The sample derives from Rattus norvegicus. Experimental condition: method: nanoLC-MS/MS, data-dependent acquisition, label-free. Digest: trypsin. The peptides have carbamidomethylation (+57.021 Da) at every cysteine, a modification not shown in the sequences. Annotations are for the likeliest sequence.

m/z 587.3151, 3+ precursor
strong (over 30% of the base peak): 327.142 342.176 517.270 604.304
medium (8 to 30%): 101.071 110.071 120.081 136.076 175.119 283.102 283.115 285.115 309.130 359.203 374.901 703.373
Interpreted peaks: 101.07 = a1 | 110.07 = imm H | 136.08 = imm Y | 175.12 = y1 | 342.18 = y3-NH3 | 359.20 = y3 | 517.27 = y5 | 604.30 = y6 | 703.37 = y7
Sequence: QLIHYTSTLVSGTPSR
Posterior probability: 90%
Mass error: -1.7 ppm | Intensity explained: 69% | Cleavages seen: 5 of 15 | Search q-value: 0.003 | Neutral mass: 1758.923 Da